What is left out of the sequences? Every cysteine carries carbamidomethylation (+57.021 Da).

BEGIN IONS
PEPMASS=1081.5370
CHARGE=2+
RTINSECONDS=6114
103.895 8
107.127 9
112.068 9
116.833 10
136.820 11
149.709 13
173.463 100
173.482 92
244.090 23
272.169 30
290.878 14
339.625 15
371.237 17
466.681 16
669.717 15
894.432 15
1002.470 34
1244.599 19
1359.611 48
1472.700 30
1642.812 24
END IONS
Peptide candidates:
1) DAGLYGLLDEITNSAEEVPR: high, 90%
Modifications: none | Molecular formula: C93H148N24O35 | Backbone bonds with an ion: 7 of 19 | Source protein: Aladin (H4Q32_030066, A0ABQ8MDS5) | Protein positions: 104-123 | Organism: Labeo rohita | Observed mass: 2161.059 Da
Peak assignments: 272.169: y2; 371.237: y3; 1002.470: y9; 1244.599: y11; 1472.700: y13; 1642.812: y15; 244.090: b3; 894.432: y16-18^2+

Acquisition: Biological source: Labeo rohita. Recorded for this sample: material: intestine tissue; treatment: vehicle (PBS injection); time: 48 hours post infection. The proteins were cleaved with trypsin. MS/MS on Orbitrap Fusion, fragmentation by HCD.